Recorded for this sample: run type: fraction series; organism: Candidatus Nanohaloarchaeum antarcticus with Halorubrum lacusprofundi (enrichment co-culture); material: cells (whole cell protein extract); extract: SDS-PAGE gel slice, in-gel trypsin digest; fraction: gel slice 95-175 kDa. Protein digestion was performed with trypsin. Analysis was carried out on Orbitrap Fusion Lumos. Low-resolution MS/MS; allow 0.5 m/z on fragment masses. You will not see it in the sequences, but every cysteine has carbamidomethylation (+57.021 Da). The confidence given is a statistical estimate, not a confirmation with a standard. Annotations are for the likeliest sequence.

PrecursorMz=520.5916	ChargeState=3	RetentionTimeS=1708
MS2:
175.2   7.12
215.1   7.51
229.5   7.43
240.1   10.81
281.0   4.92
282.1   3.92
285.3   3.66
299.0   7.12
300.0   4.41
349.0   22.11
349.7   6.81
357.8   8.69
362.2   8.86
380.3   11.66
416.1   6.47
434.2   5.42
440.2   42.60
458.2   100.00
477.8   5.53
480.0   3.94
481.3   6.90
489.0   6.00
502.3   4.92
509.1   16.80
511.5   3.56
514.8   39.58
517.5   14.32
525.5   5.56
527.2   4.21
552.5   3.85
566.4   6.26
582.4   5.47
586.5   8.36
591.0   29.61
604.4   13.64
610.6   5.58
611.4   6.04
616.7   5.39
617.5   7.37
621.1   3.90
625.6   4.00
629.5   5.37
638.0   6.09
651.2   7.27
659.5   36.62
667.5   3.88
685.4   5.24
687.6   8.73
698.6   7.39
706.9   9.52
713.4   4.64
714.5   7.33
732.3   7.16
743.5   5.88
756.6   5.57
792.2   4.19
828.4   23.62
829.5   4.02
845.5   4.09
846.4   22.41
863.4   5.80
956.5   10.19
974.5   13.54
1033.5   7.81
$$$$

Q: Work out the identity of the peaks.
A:
175.2 y1
458.2 y4
586.5 y5
714.5 y6
357.8 y6++
489.0 y8++
1033.5 y9
517.5 y9++
591.0 y10++
659.5 y11++
440.2 y11+++
380.3 b3
846.4 b7
974.5 b8
349.0 y6-H2O++
706.9 y12-H2O++
362.2 b3-H2O
566.4 b5-H2O
828.4 b7-H2O
956.5 b8-H2O
215.1 a2
514.8 prec-H2O+++

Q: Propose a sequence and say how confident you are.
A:
1) EIHFGFDQKPADR (secure)

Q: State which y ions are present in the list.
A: y1, y4, y5, y6, y8, y9, y10 and y11.

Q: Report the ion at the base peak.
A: The peak at m/z 458.2 is y4: the last 4 residues (PADR), charge 1+.

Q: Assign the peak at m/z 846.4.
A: Identity of m/z 846.4: b7 - the first 7 residues (EIHFGFD), charge 1+.

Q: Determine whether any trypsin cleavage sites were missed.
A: No missed sites.